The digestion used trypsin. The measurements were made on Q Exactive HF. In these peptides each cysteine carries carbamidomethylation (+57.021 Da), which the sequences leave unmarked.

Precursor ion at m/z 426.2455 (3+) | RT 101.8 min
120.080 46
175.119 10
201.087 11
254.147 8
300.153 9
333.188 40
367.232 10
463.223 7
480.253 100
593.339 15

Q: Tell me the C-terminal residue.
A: Arginine, symbol R.

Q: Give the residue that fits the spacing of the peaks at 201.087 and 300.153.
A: A difference of 99.066 is observed; it matches valine (V), residue mass 99.068.

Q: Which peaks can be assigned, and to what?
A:
480.253 y4
120.080 imm F
333.188 y3
593.339 y5
201.087 b2
175.119 y1
300.153 b3
463.223 y4-17

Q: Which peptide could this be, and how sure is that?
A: EAVIASLLFSAR
Certainty: firm, 99%

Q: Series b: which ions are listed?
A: b2 and b3.